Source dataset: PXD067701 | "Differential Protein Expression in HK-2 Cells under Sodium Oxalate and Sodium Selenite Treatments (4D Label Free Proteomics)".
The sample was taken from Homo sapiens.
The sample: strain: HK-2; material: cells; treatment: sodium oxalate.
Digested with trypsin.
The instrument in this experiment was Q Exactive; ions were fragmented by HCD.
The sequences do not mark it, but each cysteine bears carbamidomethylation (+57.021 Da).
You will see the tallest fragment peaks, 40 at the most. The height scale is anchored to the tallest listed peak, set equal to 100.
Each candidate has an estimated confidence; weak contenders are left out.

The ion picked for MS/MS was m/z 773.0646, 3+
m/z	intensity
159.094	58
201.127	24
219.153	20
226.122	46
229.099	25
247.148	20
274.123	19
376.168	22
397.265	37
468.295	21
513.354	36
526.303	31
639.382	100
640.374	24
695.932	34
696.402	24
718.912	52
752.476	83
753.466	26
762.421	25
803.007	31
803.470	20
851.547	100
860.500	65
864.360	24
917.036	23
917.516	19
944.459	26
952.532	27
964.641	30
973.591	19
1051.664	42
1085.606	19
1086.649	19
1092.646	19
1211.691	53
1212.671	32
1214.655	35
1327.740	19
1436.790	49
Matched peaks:
y3	397.265
y4	526.303
y5	639.382
y6	752.476
y7	851.547
y8	964.641
y9	1051.664
y10	1211.691
y12	1436.790
y12²⁺	718.912
y13²⁺	762.421
b2	274.123
b7-NH3	864.360
SI internal	201.127
PQ internal	226.122
imm W	159.094
Best match: WSMQNFSPQCSIVLLEHLK
Assignment confidence: 99%
Precursor error: +14.0 ppm
Share of listed intensity explained: 55%
Backbone bonds with an ion: 11 of 18
Precursor neutral mass: 2316.172 Da